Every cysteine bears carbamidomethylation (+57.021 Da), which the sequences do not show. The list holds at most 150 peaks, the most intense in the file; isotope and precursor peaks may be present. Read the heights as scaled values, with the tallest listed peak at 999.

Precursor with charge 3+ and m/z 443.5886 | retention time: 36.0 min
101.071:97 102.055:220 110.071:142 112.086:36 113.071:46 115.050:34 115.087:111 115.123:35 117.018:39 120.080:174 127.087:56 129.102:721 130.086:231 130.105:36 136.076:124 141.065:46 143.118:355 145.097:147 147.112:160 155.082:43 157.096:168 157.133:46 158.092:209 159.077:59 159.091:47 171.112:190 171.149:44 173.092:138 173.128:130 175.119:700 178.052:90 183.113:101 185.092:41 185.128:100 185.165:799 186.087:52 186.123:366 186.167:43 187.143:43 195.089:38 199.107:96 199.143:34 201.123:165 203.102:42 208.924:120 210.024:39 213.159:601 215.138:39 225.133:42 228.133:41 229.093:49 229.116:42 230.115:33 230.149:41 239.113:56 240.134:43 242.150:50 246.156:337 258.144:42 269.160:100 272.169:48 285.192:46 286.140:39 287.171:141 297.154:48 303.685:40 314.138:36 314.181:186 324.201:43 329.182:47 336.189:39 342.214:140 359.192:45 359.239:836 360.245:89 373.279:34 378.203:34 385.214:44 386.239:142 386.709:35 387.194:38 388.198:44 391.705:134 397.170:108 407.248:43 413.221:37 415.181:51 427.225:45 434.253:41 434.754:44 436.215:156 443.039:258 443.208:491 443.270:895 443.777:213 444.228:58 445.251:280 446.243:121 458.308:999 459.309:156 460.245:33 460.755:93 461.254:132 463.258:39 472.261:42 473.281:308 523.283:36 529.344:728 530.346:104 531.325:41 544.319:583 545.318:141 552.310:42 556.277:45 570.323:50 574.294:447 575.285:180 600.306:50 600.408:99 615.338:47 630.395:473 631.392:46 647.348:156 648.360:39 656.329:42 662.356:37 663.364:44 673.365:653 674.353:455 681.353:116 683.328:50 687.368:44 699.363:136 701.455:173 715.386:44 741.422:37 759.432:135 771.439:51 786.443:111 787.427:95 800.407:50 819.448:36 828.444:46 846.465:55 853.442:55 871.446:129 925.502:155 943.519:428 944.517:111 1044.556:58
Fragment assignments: y(1) = 175.119, y(2) = 246.156, y(3) = 359.239, y(4) = 458.308, y(5) = 529.344, y(6) = 630.395, y(7) = 759.432, y(8) = 846.465, y(9) = 943.519, y(9)++ = 472.261, y(10) = 1044.556, y(12)++ = 615.338, b(2) = 157.096, b(3) = 285.192, b(4) = 386.239, b(5)++ = 242.150, b(6) = 570.323, b(7) = 699.363, b(8) = 800.407, b(9) = 871.446, y(1)-NH3 = 158.092, y(3)-NH3 = 342.214, y(7)-H2O = 741.422, y(8)-H2O = 828.444, y(9)-H2O = 925.502, y(9)-H2O++ = 463.258, b(6)-H2O = 552.310, b(7)-H2O = 681.353, b(8)-H2O++ = 391.705, b(9)-H2O = 853.442, b(9)-H2O++ = 427.225, a(2) = 129.102, int. AV-CO = 143.118, int. TA-CO = 145.097, int. TA-H2O = 155.082, int. LA-CO = 157.133, int. AV = 171.112, int. TA = 173.092, int. PS = 185.092, int. LA = 185.128, int. VL-CO = 185.165, int. GK = 186.123, int. TP = 199.107, int. VL = 213.159, int. KT = 230.149, int. GKT-H2O = 269.160, int. TPS = 286.140, int. GKT = 287.171, int. TPSE = 415.181, imm(E) = 102.055, imm(R-NH3) = 112.086, a(2) isotope = 130.105, int. VL-CO isotope = 186.167, y(3) isotope = 360.245, y(4) isotope = 459.309, y(5) isotope = 530.346, y(6) isotope = 631.392, y(9) isotope = 944.517
Proposed peptide: VGKTPSETAVLAR
Probability correct: 99%
Mods: none; Molecular formula: C57H101N17O19; Precursor error: -1.5 ppm; Bond coverage: 12 of 12; Organism: Amycolatopsis mediterranei; Precursor neutral mass: 1327.744 Da; Order taken from the database: none

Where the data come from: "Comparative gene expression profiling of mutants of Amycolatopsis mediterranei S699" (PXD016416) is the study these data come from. Source organism: Amycolatopsis mediterranei S699. Experimental condition: material: cells. Cleavage enzyme: trypsin. These spectra were measured on Q Exactive.